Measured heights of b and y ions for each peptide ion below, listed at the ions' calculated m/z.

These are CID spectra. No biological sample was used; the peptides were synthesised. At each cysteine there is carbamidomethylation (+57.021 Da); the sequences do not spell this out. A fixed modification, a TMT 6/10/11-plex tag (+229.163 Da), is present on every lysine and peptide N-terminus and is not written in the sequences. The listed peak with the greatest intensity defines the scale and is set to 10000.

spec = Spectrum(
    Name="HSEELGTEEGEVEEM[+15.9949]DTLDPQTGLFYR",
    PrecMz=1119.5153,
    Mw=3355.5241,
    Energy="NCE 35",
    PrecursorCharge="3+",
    Mz=np.array([338.182,485.251,491.261,556.775,583.304,598.335,605.317,621.296,649.807,655.356,712.346,713.354,714.328,756.404,763.862,786.872,825.430,828.384,851.393,882.452,884.462,892.905,915.914,965.449,966.423,981.515,983.500,1023.936,1029.970,1058.481,1074.460,1096.542,1131.002,1187.523,1188.515,1209.626,1237.042,1238.047,1241.585,1298.606,1301.071,1310.674,1323.100,1351.595,1380.106,1425.701,1427.649,1436.648,1452.142,1495.658,1510.182,1526.717,1572.736,1591.714,1655.760,1701.779,1784.802,1830.821]),
    h=np.array([100,700,200,100,200,100,200,200,100,700,600,200,1200,800,700,100,800,700,300,400,400,600,300,500,1100,7998,1200,1300,200,400,1899,3899,500,200,10000,800,100,200,700,300,300,500,200,500,100,600,1100,1899,100,100,500,1200,300,400,500,200,200,200]),
    annotation=["y2","y3","y8^2","b8^2","b3","y4","y10^2","b9^2","b10^2","y5","b4","y12^2","b11^2","y6","b12^2","y13^2","b5","b13^2","y14^2","b6","y7","b14^2","y15^2","y16^2","b15^2","y8","b7","b16^2","y17^2","y18^2","b17^2","y9","b18^2","y20^2","b19^2","y10","b20^2","y21^2","b9","b10","b21^2","y11","y23^2","b22^2","b23^2","y12","b11","b24^2","y25^2","y26^2","b25^2","b12","y13","b26^2","b13","y14","b14","y15"]
)

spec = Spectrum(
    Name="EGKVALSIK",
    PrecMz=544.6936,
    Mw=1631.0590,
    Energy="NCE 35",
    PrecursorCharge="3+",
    Mz=np.array([188.642,288.700,345.242,359.213,376.276,387.250,416.234,430.294,436.784,472.302,489.360,528.845,572.361,576.392,608.923,628.903,637.434,689.476,760.513,773.492,859.581,872.561,943.598,1056.682,1143.714,1256.798]),
    h=np.array([300,100,100,2000,4700,3401,400,1200,6499,10000,2600,9302,6099,6099,500,1700,8501,4600,3601,300,1300,200,400,300,200,100]),
    annotation=["y1^2","y3^2","y4^2","b1","y1","b3^2","b2","y6^2","b4^2","b5^2","y2","b6^2","b7^2","y3","y7^2","b8^2","y8^2","y4","y5","b3","y6","b4","b5","b6","b7","b8"]
)

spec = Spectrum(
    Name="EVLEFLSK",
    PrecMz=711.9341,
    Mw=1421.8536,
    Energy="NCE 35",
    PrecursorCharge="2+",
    Mz=np.array([359.213,376.276,426.755,458.281,463.308,532.831,571.365,576.392,700.408,723.460,847.476,852.503,960.560,965.587,1047.592,1064.655]),
    h=np.array([8198,4099,100,7700,8799,100,7500,7002,9600,10000,6001,8101,5601,7598,2600,5898]),
    annotation=["b1","y1","y5^2","b2","y2","y7^2","b3","y3","b4","y4","b5","y5","b6","y6","b7","y7"]
)

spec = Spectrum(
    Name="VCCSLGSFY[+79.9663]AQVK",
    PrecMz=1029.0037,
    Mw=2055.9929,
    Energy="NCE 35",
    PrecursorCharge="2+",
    Mz=np.array([329.239,376.276,475.344,489.269,532.773,576.289,603.403,604.799,649.300,661.341,674.440,704.857,736.332,784.873,849.416,864.888,906.438,917.469,993.469,1064.538,1140.538,1151.570,1208.591,1321.675,1383.568,1408.708,1454.605,1568.738,1582.663,1681.732,1728.769]),
    h=np.array([1400,10000,2200,3101,200,2300,1200,4800,1600,2500,2100,600,2500,400,6201,1100,3899,3501,5098,1700,2000,2000,4199,1200,1400,1200,1100,300,1600,3601,400]),
    annotation=["b1","y1","y2","b2","y6^2","y7^2","y3","y8^2","b3","y9^2","y4","y10^2","b4","y11^2","b5","y12^2","b6","y5","b7","y6","b8","y7","y8","y9","b9","y10","b10","y11","b11","b12","y12"]
)

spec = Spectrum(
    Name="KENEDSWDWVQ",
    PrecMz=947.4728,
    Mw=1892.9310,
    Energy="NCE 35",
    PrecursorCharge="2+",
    Mz=np.array([537.795,581.311,587.428,674.351,716.471,731.864,820.362,824.904,830.514,874.438,959.556,1074.583,1161.615,1347.694,1462.721,1648.801,1747.869]),
    h=np.array([2400,300,200,600,300,10000,100,5801,200,6201,200,1700,300,300,700,200,100]),
    annotation=["b5^2","b6^2","b1","b7^2","b2","b8^2","y6","b9^2","b3","b10^2","b4","b5","b6","b7","b8","b9","b10"]
)

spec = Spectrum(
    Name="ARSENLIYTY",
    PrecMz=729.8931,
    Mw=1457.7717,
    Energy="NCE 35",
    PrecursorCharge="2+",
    Mz=np.array([283.129,394.217,446.192,450.759,457.308,507.301,579.793,588.832,639.356,673.383,787.426,900.510,1013.594,1158.579,1176.657,1277.705]),
    h=np.array([900,600,400,2600,100,6299,200,10000,8301,400,400,1700,6299,100,2700,200]),
    annotation=["y2","b5^2","y3","b6^2","b2","b7^2","y9^2","b8^2","b9^2","b4","b5","b6","b7","y9","b8","b9"]
)

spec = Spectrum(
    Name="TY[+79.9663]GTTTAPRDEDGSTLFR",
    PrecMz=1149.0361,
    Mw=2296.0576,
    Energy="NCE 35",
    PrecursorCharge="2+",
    Mz=np.array([435.271,536.319,574.248,623.351,680.373,682.334,732.317,783.381,795.400,809.353,833.364,837.864,862.416,881.380,924.442,934.412,983.931,988.446,1005.449,1039.469,1061.980,1102.502,1195.570,1258.603,1292.623,1363.660,1373.630,1464.708,1502.673,1565.755,1617.699,1674.721,1723.825]),
    h=np.array([200,300,100,100,10000,200,100,100,1000,200,200,100,200,200,3101,100,200,300,400,900,1000,1200,300,600,1100,600,2800,200,600,200,6201,100,100]),
    annotation=["y3","y4","b2","y5","y6","y12^2","b4","y14^2","y7","b12^2","b5","b13^2","y16^2","b14^2","y8","b6","y17^2","b16^2","b7","y9","b17^2","b8","y10","b9","y11","y12","b10","y13","b11","y14","b12","b13","y16"]
)

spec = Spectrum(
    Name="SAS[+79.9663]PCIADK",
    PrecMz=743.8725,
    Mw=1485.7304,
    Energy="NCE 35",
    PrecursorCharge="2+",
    Mz=np.array([317.202,376.276,388.239,491.303,555.238,562.340,675.424,812.321,835.455,925.405,932.507,996.442,1099.506,1111.469,1170.543]),
    h=np.array([400,3501,500,500,500,1000,400,100,200,500,10000,300,100,1899,100]),
    annotation=["b1","y1","b2","y2","b3","y3","y4","b5","y5","b6","y6","b7","y7","b8","y8"]
)